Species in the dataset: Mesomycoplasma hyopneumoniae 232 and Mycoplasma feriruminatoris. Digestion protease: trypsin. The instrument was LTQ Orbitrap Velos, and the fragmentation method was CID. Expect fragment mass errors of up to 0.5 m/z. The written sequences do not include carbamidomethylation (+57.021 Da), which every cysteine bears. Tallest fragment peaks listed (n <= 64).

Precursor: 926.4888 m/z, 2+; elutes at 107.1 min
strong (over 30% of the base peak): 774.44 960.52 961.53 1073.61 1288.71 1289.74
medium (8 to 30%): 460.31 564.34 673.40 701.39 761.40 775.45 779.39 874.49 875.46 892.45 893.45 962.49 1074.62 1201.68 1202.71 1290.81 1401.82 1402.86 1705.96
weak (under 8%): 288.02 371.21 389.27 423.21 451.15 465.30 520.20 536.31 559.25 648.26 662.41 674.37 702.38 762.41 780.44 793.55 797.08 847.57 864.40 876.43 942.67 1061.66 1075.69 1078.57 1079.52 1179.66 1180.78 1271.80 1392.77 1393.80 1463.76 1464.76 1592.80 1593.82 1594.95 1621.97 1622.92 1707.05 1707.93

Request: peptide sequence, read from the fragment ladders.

From precursor m/z 926.4888 and charge 2+, the neutral mass comes to 1850.963 Da.

y series, C-terminal end first, starting from the mass of water plus a proton (19.018):
y 389.27: +370.25 = a stretch that the mass alone does not identify
y 460.31: +71.04 = A
y 559.25: +98.94 = V
y 673.40: +114.15 = N
y 774.44: +101.04 = T
y 960.52: +186.08 = W
y 1073.61: +113.09 = L/I
y 1201.68: +128.07 = K/Q
y 1288.71: +87.03 = S
y 1401.82: +113.11 = L/I
y 1621.97: +220.15 = a gap (could be G + Y, in either order)
Step from the last y ion to MH+: 230.00 = a gap (could be D + D, or E + T, or M + V, in either order)

b series, N-terminal end first, starting from the mass of a proton (1.007):
b 288.02: +287.01 = a gap (could be M + R, or T + W, in either order)
b 451.15: +163.13 = Y
b 564.34: +113.19 = L/I
b 779.39: +215.05 = a gap (could be K/Q + S, or N + T, in either order)
b 892.45: +113.06 = L/I
b 1078.57: +186.12 = W
b 1179.66: +101.09 = T
b 1392.77: +213.11 = a gap (could be G + R, or N + V, in either order)
b 1463.76: +70.99 = A
b 1592.80: +129.04 = E
b 1705.96: +113.16 = L/I
Last b ion to MH+ minus water: 128.00 = K/Q

The complement of y 1621.97 lies 57.01 from b 288.02: G

Putting the steps together: [gap 230.00]GYLS(K/Q)LWTNVAEL(K/Q). This is not a full sequence. Each L may be isoleucine.

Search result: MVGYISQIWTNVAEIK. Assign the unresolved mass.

- MV: calculated 230.109, observed 230.00
The peptide's calculated mass is 1850.960 Da.

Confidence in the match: 99%
Fragment assignments:
y3: 389.27
y4: 460.31
y5: 559.25
y6: 673.40
y7: 774.44
y8: 960.52
y9: 1073.61
y10: 1201.68
y11: 1288.71
y12: 1401.82
y12(2+): 701.39
y14: 1621.97
b3: 288.02
b4: 451.15
b5: 564.34
b7: 779.39
b8: 892.45
b9: 1078.57
b10: 1179.66
b12: 1392.77
b13: 1463.76
b14: 1592.80
b15: 1705.96
y3-H2O: 371.21
y11-NH3: 1271.80
b7-H2O: 761.40
b8-H2O: 874.49
b9-NH3: 1061.66
a4: 423.21
a5: 536.31
a8: 864.40
y6 13C: 674.37
y7 13C: 775.45
b7 13C: 780.44
b8 13C: 893.45
y8 13C: 961.53
y9 13C: 1074.62
b9 13C: 1079.52
b10 13C: 1180.78
y10 13C: 1202.71
y11 13C: 1289.74
b12 13C: 1393.80
y12 13C: 1402.86
b14 13C: 1593.82
y14 13C: 1622.92
b15 13C: 1707.05